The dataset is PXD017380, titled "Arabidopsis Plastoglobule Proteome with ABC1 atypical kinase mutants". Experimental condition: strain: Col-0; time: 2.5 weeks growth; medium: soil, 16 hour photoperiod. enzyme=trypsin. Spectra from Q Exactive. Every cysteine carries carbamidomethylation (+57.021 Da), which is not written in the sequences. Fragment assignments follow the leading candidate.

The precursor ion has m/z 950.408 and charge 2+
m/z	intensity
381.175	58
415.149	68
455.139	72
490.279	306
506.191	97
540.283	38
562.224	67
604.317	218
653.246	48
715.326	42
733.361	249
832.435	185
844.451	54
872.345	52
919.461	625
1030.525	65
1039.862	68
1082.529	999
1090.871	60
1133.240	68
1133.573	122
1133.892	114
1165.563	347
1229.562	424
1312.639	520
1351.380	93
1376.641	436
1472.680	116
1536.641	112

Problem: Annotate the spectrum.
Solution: 490.279 (y4), 604.317 (y5 +N), 733.361 (y6 +E), 832.435 (y7 +V), 919.461 (y8 +S), 1082.529 (y9 +Y), 1229.562 (y10 +M[Oxidation]), 1376.641 (y11 +F), 1536.641 (y12 +C), 1165.563 (y10-CH4SO), 1312.639 (y11-CH4SO), 653.246 (b5-H2O), 455.139 (int(CFM[Oxidation]))

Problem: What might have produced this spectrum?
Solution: ESFCFM[Oxidation]YSVENPAFR (confident)

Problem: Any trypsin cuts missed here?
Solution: No, none.